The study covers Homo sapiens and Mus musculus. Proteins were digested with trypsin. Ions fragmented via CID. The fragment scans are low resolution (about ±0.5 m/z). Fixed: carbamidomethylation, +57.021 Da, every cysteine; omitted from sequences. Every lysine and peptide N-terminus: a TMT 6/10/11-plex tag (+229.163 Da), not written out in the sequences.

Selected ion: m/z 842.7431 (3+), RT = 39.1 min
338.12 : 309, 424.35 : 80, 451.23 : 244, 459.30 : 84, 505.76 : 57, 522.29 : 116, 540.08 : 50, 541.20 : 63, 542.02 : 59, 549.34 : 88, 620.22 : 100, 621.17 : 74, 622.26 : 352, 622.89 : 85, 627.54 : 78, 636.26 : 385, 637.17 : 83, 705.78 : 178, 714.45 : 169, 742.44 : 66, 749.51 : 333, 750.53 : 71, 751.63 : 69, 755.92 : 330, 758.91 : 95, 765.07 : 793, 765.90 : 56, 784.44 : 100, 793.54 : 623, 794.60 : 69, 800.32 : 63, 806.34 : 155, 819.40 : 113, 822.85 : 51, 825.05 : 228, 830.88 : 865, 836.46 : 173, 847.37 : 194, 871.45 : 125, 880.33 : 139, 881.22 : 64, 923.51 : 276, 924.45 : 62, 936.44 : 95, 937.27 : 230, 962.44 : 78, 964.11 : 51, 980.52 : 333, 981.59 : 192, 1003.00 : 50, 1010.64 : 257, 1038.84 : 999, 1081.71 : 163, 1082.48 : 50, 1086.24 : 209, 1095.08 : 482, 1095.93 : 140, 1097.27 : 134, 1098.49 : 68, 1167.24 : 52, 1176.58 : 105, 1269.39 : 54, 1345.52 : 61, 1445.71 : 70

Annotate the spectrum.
{"y2": 338.12, "b5²⁺": 424.35, "y3": 451.23, "b2": 459.30, "y4": 522.29, "y10²⁺": 541.20, "b7²⁺": 549.34, "b3": 622.26, "y5": 636.26, "y5 13C": 637.17, "b10-H2O²⁺": 714.45, "y6": 749.51, "y6 13C": 750.53, "y14²⁺": 758.91, "b11-H2O²⁺": 765.07, "b12-H2O²⁺": 793.54, "y7-NH3 or a5": 819.40, "y7": 836.46, "b5": 847.37, "b14-H2O²⁺": 880.33, "y8": 923.51, "y8 13C": 924.45, "y9-H2O": 962.44, "y9": 980.52, "y9 13C": 981.59, "b16²⁺": 1003.00, "b6": 1010.64, "b17²⁺": 1038.84, "y10": 1081.71, "b18-H2O²⁺": 1086.24, "b18²⁺": 1095.08, "b19²⁺": 1176.58, "b10": 1445.71}

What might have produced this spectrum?
TQYPQYSCSTTGSSLNAIYR [0.99]

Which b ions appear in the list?
b2, b3, b5, b6, b7, b10, b16, b17, b18 and b19.

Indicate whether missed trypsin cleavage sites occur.
No, none.

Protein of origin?
Ferrochelatase, mitochondrial (FECH, P22830, Homo sapiens), residues 189 to 208 (other genes whose proteins hold it: 1).